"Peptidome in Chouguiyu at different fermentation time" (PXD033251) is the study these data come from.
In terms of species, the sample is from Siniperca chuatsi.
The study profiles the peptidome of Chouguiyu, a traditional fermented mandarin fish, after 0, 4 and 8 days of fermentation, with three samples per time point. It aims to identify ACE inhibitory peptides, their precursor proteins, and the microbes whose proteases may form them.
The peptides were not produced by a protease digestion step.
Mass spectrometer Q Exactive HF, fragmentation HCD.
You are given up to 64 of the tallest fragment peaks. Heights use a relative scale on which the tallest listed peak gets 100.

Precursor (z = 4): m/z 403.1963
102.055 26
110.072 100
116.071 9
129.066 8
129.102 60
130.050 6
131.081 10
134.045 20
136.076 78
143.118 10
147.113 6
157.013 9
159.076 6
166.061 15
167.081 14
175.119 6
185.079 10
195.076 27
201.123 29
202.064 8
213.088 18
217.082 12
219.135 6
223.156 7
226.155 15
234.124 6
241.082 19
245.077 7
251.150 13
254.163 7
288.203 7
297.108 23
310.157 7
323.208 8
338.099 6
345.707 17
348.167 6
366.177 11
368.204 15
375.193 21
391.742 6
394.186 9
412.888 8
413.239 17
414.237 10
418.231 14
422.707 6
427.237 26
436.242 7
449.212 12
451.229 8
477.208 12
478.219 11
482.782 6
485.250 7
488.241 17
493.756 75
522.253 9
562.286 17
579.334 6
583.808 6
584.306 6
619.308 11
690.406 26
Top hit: EEDIHPRNPPKYD
Reliability: confident, 99%
Modified residues: none
Chemical formula: C70H104N20O24
Backbone bonds with an ion: 8 of 12
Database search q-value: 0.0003
Precursor neutral mass: 1608.756 Da
Ions assigned: 102.055 (a1) | 110.072 (imm H) | 134.045 (y1) | 136.076 (imm Y) | 217.082 (ED-CO internal) | 223.156 (IH-CO internal) | 226.155 (PK internal) | 241.082 (b2-H2O) | 245.077 (ED internal) | 251.150 (IH internal) | 254.163 (PR internal) | 297.108 (y2) | 310.157 (y5^2+) | 323.208 (PPK internal) | 366.177 (DIH internal) | 368.204 (PRN internal) | 375.193 (y9^3+) | 412.888 (y10^3+) | 451.229 (y11^3+) | 493.756 (y8^2+) | 522.253 (y4) | 562.286 (y9^2+) | 619.308 (y5) | 690.406 (PRNPPK internal)